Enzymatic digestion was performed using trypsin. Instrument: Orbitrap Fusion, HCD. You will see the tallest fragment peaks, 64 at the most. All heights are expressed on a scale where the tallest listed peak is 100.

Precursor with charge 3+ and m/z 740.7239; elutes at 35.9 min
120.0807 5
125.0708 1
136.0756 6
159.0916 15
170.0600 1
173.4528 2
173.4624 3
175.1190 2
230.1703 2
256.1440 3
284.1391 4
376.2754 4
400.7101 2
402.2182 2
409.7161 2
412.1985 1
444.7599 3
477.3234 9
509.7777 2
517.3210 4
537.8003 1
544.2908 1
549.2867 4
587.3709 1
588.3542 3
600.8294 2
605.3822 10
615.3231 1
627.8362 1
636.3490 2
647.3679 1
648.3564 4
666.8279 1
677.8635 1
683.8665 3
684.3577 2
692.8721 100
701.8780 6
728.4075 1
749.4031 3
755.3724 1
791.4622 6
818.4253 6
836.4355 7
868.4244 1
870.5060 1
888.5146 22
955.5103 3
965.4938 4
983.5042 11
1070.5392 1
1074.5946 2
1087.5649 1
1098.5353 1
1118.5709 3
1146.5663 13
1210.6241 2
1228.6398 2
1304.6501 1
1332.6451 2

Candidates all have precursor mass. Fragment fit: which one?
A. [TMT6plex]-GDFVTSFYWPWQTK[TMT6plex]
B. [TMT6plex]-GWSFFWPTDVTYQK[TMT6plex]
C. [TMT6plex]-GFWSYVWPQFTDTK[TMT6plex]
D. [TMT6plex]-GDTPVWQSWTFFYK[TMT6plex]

[TMT6plex]-GDFVTSFYWPWQTK[TMT6plex], choice A.

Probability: 99%
Peak labels: y8^2 at 692.87 | y5 at 888.51 | W immonium at 159.09 | b8 at 1146.57 | b7 at 983.50 | y3 at 605.38 | y2 at 477.32 | b6 at 836.44 | Y immonium at 136.08 | b6-18 at 818.43 | y4 at 791.46 | F immonium at 120.08 | b7-18 at 965.49 | y1 at 376.28 | WP internal at 284.14 | b4 at 648.36 | b3 at 549.29 | y8-18^2 at 683.87 | a7 at 955.51 | y5^2 at 444.76 | b5 at 749.40 | WP-28 internal at 256.14 | y3-17 at 588.35 | a8 at 1118.57 | y8-17^2 at 684.36 | b2 at 402.22 | b9 at 1332.65 | cleaved tag at 230.17 | y6 at 1074.59 | PWQ internal at 412.20 | a9 at 1304.65 | y3-18 at 587.37 | y5-18 at 870.51 | y6^2 at 537.80